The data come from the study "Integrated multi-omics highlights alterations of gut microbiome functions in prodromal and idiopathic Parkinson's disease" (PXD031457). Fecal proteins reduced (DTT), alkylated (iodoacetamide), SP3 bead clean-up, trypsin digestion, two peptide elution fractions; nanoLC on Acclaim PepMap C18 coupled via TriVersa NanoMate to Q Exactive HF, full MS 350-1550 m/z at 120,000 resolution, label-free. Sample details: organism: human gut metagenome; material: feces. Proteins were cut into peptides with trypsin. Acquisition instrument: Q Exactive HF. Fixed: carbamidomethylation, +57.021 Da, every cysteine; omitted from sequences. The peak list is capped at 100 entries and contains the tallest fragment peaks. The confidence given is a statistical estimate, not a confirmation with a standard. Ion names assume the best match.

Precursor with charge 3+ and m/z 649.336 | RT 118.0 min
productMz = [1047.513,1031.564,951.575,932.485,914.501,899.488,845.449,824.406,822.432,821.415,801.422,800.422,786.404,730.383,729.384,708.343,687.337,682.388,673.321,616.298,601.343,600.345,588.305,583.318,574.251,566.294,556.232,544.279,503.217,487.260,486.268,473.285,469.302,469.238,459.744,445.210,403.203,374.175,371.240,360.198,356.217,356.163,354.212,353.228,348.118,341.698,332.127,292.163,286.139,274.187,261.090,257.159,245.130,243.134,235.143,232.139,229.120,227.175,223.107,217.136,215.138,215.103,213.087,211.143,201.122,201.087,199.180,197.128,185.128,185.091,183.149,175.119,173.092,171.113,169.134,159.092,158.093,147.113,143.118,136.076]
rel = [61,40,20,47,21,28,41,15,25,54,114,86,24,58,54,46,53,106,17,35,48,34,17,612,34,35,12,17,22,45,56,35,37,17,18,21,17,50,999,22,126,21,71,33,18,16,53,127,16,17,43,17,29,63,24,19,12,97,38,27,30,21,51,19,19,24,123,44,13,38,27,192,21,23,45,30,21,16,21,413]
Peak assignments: y1 = 175.119 | y2 = 274.187 | y3 = 371.240 | y4 = 486.268 | y5 = 583.318 | y5++ = 292.163 | y6 = 682.388 | y6++ = 341.698 | y7 = 845.449 | y8 = 932.485 | y9 = 1047.513 | b2 = 227.175 | b3 = 356.217 | b4 = 469.302 | b5 = 600.345 | b6 = 729.384 | b7 = 800.422 | b8 = 899.488 | y1-NH3 = 158.093 | y2-NH3 = 257.159 | y3-H2O = 353.228 | y3-NH3 = 354.212 | y4-NH3 = 469.238 | y5-NH3 = 566.294 | a2 = 199.180 | internal AV-CO = 143.118 | internal VP-CO = 169.134 | internal AV = 171.113 | internal EA-CO = 173.092 | internal PD-CO = 185.091 | internal VP = 197.128 | internal EA = 201.087 | internal PD = 213.087 | internal VD = 215.103 | internal IE-CO = 215.138 | internal LM-CO = 217.136 | internal IE = 243.134 | internal LM = 245.130 | internal ME = 261.090 | internal AVD = 286.139 | internal MEA = 332.127 | internal ELM-H2O = 356.163 | internal ELM = 374.175 | internal LMEA = 445.210 | internal IELM = 487.260 | internal ELME = 503.217 | immonium Y = 136.076
ID: IIELMEAVDSYVPDPVR
Reliability: 99%
Competing matches: -
Monoisotopic mass: 1944.9867 Da
Backbone bonds with an ion: 15 of 16
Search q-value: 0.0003